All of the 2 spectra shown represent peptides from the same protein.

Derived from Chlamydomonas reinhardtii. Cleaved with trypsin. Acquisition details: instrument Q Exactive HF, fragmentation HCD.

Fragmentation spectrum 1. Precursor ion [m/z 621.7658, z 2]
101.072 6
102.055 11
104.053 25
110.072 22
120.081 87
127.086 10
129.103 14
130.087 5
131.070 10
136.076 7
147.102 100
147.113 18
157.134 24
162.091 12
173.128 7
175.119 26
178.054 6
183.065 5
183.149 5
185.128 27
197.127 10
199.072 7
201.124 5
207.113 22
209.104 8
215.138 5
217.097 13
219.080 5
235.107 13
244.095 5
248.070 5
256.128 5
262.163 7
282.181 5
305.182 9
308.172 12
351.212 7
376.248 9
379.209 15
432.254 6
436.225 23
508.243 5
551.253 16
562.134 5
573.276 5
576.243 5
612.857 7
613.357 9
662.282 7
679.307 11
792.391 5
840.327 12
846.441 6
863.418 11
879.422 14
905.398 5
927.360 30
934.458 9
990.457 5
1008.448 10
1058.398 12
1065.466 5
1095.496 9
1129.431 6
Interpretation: LAMSC[Carbamidomethyl]EDFNR (confidence 99%)
Fragment annotation:
| m/z | ion |
|---|---|
| 120.081 | F immonium |
| 927.360 | y(7) |
| 185.128 | b(2) |
| 175.119 | y(1) |
| 104.053 | M immonium |
| 157.134 | a(2) |
| 436.225 | y(3) |
| 551.253 | y(4) |
| 1058.398 | y(8) |
| 840.327 | y(6) |
| 102.055 | E immonium |
| 662.282 | y(5)-H2O |
| 1129.431 | y(9) |

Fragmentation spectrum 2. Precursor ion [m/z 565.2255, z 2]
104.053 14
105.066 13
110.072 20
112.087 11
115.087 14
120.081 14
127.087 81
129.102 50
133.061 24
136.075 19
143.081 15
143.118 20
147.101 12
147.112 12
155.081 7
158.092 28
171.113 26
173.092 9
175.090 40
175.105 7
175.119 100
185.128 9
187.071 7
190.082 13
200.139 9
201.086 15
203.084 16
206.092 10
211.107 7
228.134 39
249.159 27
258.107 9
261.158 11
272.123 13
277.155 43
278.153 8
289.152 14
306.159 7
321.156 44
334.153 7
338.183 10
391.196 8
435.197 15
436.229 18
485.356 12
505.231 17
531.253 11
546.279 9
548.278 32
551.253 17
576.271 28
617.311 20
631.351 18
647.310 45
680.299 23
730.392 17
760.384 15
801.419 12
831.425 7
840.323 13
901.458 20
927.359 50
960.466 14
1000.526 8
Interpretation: AMSC[Carbamidomethyl]EDFNR (confidence 99%)
Fragment annotation:
| m/z | ion |
|---|---|
| 175.119 | y(1) |
| 927.359 | y(7) |
| 175.090 | a(2) |
| 158.092 | y(1)-NH3 |
| 680.299 | y(5) |
| 436.229 | y(3) |
| 551.253 | y(4) |
| 203.084 | b(2) |
| 120.081 | F immonium |
| 104.053 | M immonium |
| 840.323 | y(6) |
| 112.087 | R-NH3 immonium |

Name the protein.
Radial spoke protein 11 (PF25, Q27YU3).

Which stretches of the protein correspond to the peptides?
LAMSCEDFNR (123-132), AMSCEDFNR (124-132).

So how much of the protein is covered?
5% of the sequence (10 out of 204 residues).